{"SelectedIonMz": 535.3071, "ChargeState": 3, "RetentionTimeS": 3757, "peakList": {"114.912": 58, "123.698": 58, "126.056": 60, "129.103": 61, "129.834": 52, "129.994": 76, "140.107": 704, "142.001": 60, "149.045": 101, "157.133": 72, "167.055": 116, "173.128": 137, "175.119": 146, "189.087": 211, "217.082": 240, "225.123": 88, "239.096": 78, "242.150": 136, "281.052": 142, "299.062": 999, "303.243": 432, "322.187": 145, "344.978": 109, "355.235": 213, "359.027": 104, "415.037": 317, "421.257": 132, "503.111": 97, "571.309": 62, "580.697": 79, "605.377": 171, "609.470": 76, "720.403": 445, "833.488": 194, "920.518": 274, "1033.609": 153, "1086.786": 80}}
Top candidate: SELGK(prop)LSLDK(prop)VFR (fairly confident, 90%)
Mass error: +0.8 ppm
Bonds covered: 9 of 12
Protein: Stomatin-like protein 2, mitochondrial (STOML2, Q9UJZ1)
Location: 136-148
Neutral mass: 1602.899 Da
Order not shown by the fragments: S1-E2, L3-K5
Peak annotations: y_1 (175.119); y_2 (322.187); y_3 (421.257); y_4 (605.377); y_5 (720.403); y_6 (833.488); y_7 (920.518); y_8 (1033.609); b_2 (217.082); b_5 (571.309); a_2 (189.087); int(LGK(prop)) (355.235)

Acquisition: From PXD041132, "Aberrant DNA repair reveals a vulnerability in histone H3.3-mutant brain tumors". Species of origin: Homo sapiens. Experimental condition: run type: blank. Digested with trypsin. Spectra were recorded on Q Exactive HF using HCD fragmentation.